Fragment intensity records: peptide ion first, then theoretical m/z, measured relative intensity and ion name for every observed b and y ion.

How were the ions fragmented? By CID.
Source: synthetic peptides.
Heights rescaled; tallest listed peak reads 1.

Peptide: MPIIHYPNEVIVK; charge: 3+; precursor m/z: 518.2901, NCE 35
246.181 0.02 "y2", 378.199 0.02 "b6^2", 399.740 0.09 "y7^2", 455.269 0.03 "b4"
458.334 0.01 "y4", 481.271 0.06 "y8^2", 548.268 0.02 "b9^2", 549.801 0.03 "y9^2"
587.376 0.02 "y5", 592.328 0.04 "b5", 597.802 0.02 "b10^2", 606.343 0.07 "y10^2"
654.344 0.02 "b11^2", 662.885 0.08 "y11^2", 701.419 0.02 "y6", 703.879 0.02 "b12^2"
711.411 1.00 "y12^2", 755.391 0.02 "b6", 798.472 0.07 "y7", 961.535 0.01 "y8"

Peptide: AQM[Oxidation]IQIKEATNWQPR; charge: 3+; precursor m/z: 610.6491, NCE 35
200.103 0.06 "b2", 272.172 0.14 "y2", 347.138 0.08 "b3", 350.680 0.03 "y5^2"
400.230 0.12 "y3", 401.204 0.06 "y6^2", 460.222 0.04 "b4", 479.755 0.06 "b8^2"
501.244 0.04 "y8^2", 515.273 0.08 "b9^2", 565.291 0.19 "y9^2", 586.310 0.18 "y4"
588.281 0.09 "b5", 621.833 0.08 "y10^2", 622.819 0.04 "b11^2", 685.862 0.19 "y11^2"
700.353 0.14 "y5", 701.365 0.50 "b6", 715.858 0.09 "b12^2", 742.404 0.28 "y12^2"
779.888 0.14 "b13^2", 801.400 0.22 "y6", 815.922 1.00 "y13^2", 828.414 0.01 "b14^2"
829.460 0.01 "b7", 872.437 0.06 "y7", 1001.480 0.03 "y8", 1029.540 0.03 "b9"

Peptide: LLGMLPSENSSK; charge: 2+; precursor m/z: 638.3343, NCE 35
227.175 0.04 "b2", 284.197 0.06 "b3", 374.677 0.01 "y7^2", 415.237 0.16 "b4"
431.219 0.01 "y8^2", 435.220 0.02 "y4", 525.250 0.03 "y10^2", 528.321 0.32 "b5"
581.792 0.04 "y11^2", 651.294 0.01 "y6", 748.347 1.00 "y7", 861.431 0.28 "y8"
992.472 0.03 "y9", 1049.493 0.30 "y10"

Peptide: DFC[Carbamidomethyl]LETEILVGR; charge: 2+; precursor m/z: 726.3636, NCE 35
232.140 0.36 "y2", 263.103 0.07 "b2", 331.209 0.43 "y3", 394.237 0.03 "y7^2"
423.133 0.24 "b3", 444.293 0.52 "y4", 515.301 0.03 "y9^2", 536.217 0.12 "b4"
557.377 0.22 "y5", 595.316 0.55 "y10^2", 665.260 0.29 "b5", 668.850 0.12 "y11^2"
686.420 0.33 "y6", 766.308 0.09 "b6", 787.467 0.34 "y7", 895.350 0.21 "b7"
916.510 0.38 "y8", 1008.434 0.52 "b8", 1029.594 0.33 "y9", 1121.518 0.60 "b9"
1189.625 0.10 "y10", 1220.587 1.00 "b10", 1277.608 0.09 "b11"

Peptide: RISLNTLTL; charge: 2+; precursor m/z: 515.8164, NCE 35
233.150 0.30 "y2", 346.234 0.01 "y3", 399.745 0.11 "b7^2", 447.281 0.02 "y4"
450.269 1.00 "b8^2", 470.309 0.02 "b4", 584.352 0.04 "b5", 685.399 0.07 "b6"
798.483 0.56 "b7", 899.531 0.10 "b8"

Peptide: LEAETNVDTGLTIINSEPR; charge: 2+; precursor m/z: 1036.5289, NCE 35
314.171 0.02 "b3", 401.214 0.05 "y3", 443.214 0.02 "b4", 488.246 0.11 "y4"
521.798 0.01 "y9^2", 544.261 0.03 "b5", 602.289 0.54 "y5", 658.304 0.05 "b6"
707.880 0.02 "y13^2", 715.373 0.66 "y6", 757.373 0.27 "b7", 764.902 0.01 "y14^2"
815.426 0.03 "y15^2", 828.457 0.31 "y7", 872.400 0.16 "b8", 879.947 0.03 "y16^2"
915.466 0.12 "y17^2", 929.505 0.61 "y8", 973.447 0.16 "b9", 979.987 0.02 "y18^2"
1042.589 0.07 "y9", 1099.611 0.45 "y10", 1143.553 0.20 "b11", 1200.658 0.38 "y11"
1244.600 0.11 "b12", 1315.685 1.00 "y12", 1357.685 0.17 "b13", 1414.754 0.19 "y13"
1470.769 0.20 "b14", 1528.797 0.14 "y14", 1584.812 0.04 "b15", 1629.844 0.11 "y15"
1671.844 0.04 "b16", 1800.886 0.10 "b17", 1897.939 0.02 "b18"

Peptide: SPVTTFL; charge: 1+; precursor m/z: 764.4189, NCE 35
279.170 0.18 "y2", 284.160 0.10 "b3", 385.208 0.15 "b4", 481.266 0.18 "y4"
486.256 0.29 "b5", 580.334 0.05 "y5", 633.324 1.00 "b6", 677.387 0.02 "y6"

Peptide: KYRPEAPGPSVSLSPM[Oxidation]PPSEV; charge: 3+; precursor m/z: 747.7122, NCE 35
373.203 0.07 "b6^2", 421.730 0.01 "b7^2", 431.214 0.01 "y4", 498.767 0.01 "b9^2"
528.266 0.31 "y5", 542.283 0.03 "b10^2", 591.817 0.16 "b11^2", 635.333 0.03 "b12^2"
674.362 0.02 "b5", 675.302 0.05 "y6", 691.875 0.17 "b13^2", 735.391 0.24 "b14^2"
772.355 0.07 "y7", 783.917 0.01 "b15^2", 857.435 1.00 "b16^2", 859.387 0.09 "y8"
899.473 0.01 "b8", 905.961 0.05 "b17^2", 954.488 0.02 "b18^2", 996.526 0.01 "b9"
998.004 0.09 "b19^2", 1057.017 0.02 "y20^2", 1059.503 0.06 "y10", 1062.525 0.21 "b20^2"
1496.730 0.02 "y15"

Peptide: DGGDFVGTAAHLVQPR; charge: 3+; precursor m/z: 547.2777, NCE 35
173.056 0.03 "b2", 230.077 0.04 "b3", 272.172 0.02 "y2", 345.104 0.13 "b4"
400.230 0.04 "y3", 410.743 0.05 "y7^2", 492.173 0.19 "b5", 496.785 0.06 "y9^2"
499.299 0.03 "y4", 514.725 0.01 "b11^2", 525.296 1.00 "y10^2", 574.830 0.69 "y11^2"
591.241 0.25 "b6", 612.383 0.04 "y5", 620.801 0.01 "b13^2", 648.262 0.48 "b7"
705.878 0.30 "y13^2", 734.389 0.39 "y14^2", 749.310 0.02 "b8", 762.900 0.02 "y15^2"

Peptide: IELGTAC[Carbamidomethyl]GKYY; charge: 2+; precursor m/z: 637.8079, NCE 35
182.081 0.07 "y1", 243.134 0.65 "b2", 345.145 0.63 "y2", 356.218 0.19 "b3"
413.239 0.05 "b4", 465.739 0.05 "b9^2", 473.239 0.08 "y3", 514.287 0.08 "b5"
516.745 0.66 "y9^2", 530.261 0.38 "y4", 547.271 0.56 "b10^2", 581.266 0.06 "y10^2"
585.324 0.14 "b6", 690.292 0.48 "y5", 745.355 0.14 "b7", 761.329 0.43 "y6"
802.376 0.06 "b8", 862.376 0.22 "y7", 919.398 0.73 "y8", 930.471 0.88 "b9"
1032.482 1.00 "y9", 1093.535 0.66 "b10", 1161.525 0.07 "y10"

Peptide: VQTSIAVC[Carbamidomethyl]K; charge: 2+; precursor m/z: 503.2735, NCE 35
228.134 0.31 "b2", 307.143 0.06 "y2", 329.182 0.08 "b3", 406.212 0.04 "y3"
453.739 0.06 "y8^2", 477.249 0.15 "y4", 529.298 0.04 "b5", 590.333 0.06 "y5"
677.365 0.15 "y6", 778.413 1.00 "y7"

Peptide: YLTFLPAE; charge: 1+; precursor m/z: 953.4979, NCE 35
277.155 0.02 "b2", 316.150 0.17 "y3", 378.202 0.03 "b3", 429.234 0.10 "y4"
525.271 0.20 "b4", 576.303 0.04 "y5", 638.355 1.00 "b5", 677.350 0.03 "y6"
735.408 0.05 "b6", 806.445 0.15 "b7"